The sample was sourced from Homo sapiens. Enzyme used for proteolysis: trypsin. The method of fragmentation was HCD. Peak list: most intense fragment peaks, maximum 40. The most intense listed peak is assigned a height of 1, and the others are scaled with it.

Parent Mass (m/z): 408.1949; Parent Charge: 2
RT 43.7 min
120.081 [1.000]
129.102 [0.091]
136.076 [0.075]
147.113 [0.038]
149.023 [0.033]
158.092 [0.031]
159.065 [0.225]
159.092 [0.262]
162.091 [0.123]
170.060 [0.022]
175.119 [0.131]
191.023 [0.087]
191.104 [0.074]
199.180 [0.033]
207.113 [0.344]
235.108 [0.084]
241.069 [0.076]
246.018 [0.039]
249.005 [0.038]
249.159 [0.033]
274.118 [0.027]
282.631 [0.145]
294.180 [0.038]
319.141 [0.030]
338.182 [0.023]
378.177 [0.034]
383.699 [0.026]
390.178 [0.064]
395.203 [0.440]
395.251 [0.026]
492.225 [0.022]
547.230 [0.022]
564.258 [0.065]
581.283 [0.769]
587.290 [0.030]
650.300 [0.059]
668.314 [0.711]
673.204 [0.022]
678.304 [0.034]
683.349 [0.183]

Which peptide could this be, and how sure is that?
FSWGYR - 99%

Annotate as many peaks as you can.
120.081 (immonium F); 136.076 (immonium Y); 158.092 (y1-NH3); 159.092 (immonium W); 175.119 (y1); 207.113 (a2); 235.108 (b2); 274.118 (internal SW); 282.631 (y4-NH3++); 338.182 (y2); 378.177 (y3-NH3); 395.203 (y3); 564.258 (y4-NH3); 581.283 (y4); 650.300 (y5-H2O); 668.314 (y5)